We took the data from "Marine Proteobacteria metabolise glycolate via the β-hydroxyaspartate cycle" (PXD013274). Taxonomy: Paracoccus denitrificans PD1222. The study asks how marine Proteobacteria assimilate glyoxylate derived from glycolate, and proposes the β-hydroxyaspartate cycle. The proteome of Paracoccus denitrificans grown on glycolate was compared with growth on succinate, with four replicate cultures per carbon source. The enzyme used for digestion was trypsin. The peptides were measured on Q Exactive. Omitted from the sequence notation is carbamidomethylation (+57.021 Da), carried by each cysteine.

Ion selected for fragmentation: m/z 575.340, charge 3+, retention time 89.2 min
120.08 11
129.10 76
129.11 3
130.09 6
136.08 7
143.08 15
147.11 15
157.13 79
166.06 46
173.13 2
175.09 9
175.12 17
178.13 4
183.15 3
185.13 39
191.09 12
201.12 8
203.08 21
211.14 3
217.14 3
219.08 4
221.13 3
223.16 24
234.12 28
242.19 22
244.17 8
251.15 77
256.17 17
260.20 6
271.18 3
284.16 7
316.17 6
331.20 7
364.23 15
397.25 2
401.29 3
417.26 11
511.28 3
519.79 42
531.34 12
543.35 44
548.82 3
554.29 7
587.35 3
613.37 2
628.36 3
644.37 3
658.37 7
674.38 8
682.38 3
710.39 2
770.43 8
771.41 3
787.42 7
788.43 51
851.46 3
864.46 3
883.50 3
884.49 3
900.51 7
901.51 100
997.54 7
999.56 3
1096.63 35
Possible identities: {"ALAMLKPVLEDPSVLK": 0.99}
Mods: none | Molecular formula: C79H138N18O22S | Share of listed intensity explained: 40% | Backbone bonds with an ion: 10 of 15 | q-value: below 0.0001 | Source protein: DNA polymerase I (polA, A1B356) | Location: 413-428 | Organism: Paracoccus denitrificans | Neutral mass: 1722.998 Da
Fragment annotation:
120.08 11 ?
129.10 76 y1-H2O
129.11 3 ?
130.09 6 y1-NH3
136.08 7 ?
143.08 15 ?
147.11 15 y1
157.13 79 a2
166.06 46 ?
173.13 2 ?
175.09 9 ?
175.12 17 ?
178.13 4 ?
183.15 3 ?
185.13 39 b2
191.09 12 ?
201.12 8 ?
203.08 21 ?
211.14 3 ?
217.14 3 ?
219.08 4 ?
221.13 3 ?
223.16 24 ?
234.12 28 ?
242.19 22 y2-H2O
244.17 8 ?
251.15 77 ?
256.17 17 b3
260.20 6 y2
271.18 3 ?
284.16 7 int PSV
316.17 6 int LAM
331.20 7 ?
364.23 15 ?
397.25 2 int PSVL
401.29 3 ?
417.26 11 ?
511.28 3 ?
519.79 42 ?
531.34 12 ?
543.35 44 y5
548.82 3 y10 2+
554.29 7 int PVLED
587.35 3 ?
613.37 2 ?
628.36 3 ?
644.37 3 ?
658.37 7 y6
674.38 8 ?
682.38 3 ?
710.39 2 ?
770.43 8 y14 2+
771.41 3 ?
787.42 7 y7
788.43 51 ?
851.46 3 ?
864.46 3 ?
883.50 3 ?
884.49 3 ?
900.51 7 y8
901.51 100 ?
997.54 7 ?
999.56 3 y9
1096.63 35 y10